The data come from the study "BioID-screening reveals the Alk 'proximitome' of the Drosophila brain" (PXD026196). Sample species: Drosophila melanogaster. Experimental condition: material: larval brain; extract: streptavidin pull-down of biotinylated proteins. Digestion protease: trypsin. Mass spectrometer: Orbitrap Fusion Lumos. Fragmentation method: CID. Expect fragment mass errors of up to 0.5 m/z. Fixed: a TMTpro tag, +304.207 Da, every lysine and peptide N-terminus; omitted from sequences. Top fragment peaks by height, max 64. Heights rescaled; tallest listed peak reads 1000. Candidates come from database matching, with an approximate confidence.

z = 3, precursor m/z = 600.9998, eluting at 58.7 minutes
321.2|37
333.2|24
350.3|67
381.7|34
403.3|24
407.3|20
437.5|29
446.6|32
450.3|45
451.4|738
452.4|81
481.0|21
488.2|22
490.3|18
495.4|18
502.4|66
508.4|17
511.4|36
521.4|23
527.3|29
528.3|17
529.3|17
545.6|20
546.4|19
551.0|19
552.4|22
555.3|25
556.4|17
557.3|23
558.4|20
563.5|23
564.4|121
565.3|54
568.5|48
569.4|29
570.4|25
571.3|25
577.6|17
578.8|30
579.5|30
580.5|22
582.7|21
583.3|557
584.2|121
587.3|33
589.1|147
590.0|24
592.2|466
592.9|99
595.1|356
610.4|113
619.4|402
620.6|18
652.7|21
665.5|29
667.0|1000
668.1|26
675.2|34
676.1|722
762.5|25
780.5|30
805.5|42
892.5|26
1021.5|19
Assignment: NLSDASEDTLK [confident]
Modifications: only the fixed ones
Theoretical neutral mass: 1799.9762 Da
Precursor mass error: +0.8 ppm
Explained intensity: 67%
Cleavages seen: 7 of 10
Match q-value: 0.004
Measured neutral mass: 1799.978 Da
Order not fixed by the main ion series: N1-S3, D4-A5
Fragment annotation: 451.4 y1 | 452.4 y1 13C | 564.4 y2 | 565.3 y2 13C | 592.2 y8^2 | 595.1 parent-H2O^3 | 610.4 b9-H2O^2 | 619.4 b3 or b9^2 | 665.5 y3 | 667.0 b10-H2O^2 | 676.1 b10^2 | 762.5 y4-H2O | 780.5 y4 | 805.5 b5 | 892.5 b6 | 1021.5 b7